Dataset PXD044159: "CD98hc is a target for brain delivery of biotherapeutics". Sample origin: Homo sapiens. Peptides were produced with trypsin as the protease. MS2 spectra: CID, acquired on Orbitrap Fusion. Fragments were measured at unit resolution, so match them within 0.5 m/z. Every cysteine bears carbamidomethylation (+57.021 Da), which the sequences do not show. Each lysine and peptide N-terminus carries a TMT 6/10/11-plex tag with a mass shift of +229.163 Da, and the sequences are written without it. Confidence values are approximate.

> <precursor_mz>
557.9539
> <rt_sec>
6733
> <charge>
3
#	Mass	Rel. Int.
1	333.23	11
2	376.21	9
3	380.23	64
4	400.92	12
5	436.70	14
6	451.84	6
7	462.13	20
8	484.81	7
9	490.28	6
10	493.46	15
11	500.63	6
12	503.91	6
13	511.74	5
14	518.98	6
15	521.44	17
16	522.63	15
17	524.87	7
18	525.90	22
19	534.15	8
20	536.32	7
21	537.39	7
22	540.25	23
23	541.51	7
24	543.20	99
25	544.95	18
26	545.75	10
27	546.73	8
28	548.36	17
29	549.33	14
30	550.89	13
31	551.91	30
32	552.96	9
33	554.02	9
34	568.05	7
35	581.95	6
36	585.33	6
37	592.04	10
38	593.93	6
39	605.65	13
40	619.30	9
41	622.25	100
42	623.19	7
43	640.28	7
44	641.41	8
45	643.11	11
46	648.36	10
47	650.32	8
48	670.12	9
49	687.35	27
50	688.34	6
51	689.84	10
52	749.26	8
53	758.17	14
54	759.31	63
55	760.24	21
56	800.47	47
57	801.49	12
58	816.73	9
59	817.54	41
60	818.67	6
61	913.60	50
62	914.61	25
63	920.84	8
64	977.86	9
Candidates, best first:
- YFFLIHCEGTR (99%)
Mods: only the fixed ones
Molecular formula: C75[13C]4H115N18[15N]O19S
Monoisotopic mass: 1670.8442 Da
Taxon: Homo sapiens
Ion assignments:
mz,ion
333.23,y3+
380.23,y6++
436.70,y7++
462.13,y4+
493.46,y8++
525.90,b6++
540.25,b2+
551.91,parent-H2O+++
622.25,y5+
623.19,y5+ isotope
640.28,y10++
687.35,b3+
688.34,b3+ isotope
689.84,b9-H2O++
759.31,y6+
760.24,y6+ isotope
800.47,b4+
801.49,b4+ isotope
913.60,b5+
914.61,b5+ isotope